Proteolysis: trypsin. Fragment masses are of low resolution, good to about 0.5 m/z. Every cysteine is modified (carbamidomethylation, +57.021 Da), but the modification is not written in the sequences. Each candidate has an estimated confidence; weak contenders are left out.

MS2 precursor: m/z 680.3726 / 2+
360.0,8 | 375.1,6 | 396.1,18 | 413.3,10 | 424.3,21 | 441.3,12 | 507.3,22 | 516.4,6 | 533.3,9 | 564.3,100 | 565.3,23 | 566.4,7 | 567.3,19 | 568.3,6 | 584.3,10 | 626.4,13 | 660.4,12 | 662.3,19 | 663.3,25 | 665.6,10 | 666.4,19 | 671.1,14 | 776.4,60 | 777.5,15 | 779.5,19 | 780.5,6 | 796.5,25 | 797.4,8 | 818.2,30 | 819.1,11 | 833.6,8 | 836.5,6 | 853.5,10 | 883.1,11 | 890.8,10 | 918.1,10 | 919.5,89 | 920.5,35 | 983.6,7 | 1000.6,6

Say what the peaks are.
- 413.3: a5
- 424.3: b5-NH3
- 441.3: b5
- 507.3: y4
- 564.3: y5
- 565.3: y5+i
- 567.3: b6-NH3
- 568.3: b6-NH3+i
- 584.3: b6
- 660.4: y6-NH3
- 666.4: b7-NH3
- 776.4: y7
- 777.5: y7+i
- 779.5: b8-NH3
- 780.5: b8-NH3+i
- 796.5: b8
- 797.4: b8+i
- 836.5: b9-NH3
- 853.5: b9
- 919.5: y8
- 920.5: y8+i
- 983.6: b10-NH3
- 1000.6: b10

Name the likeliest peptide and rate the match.
VGGNIE(me)VLGFNAR - highly likely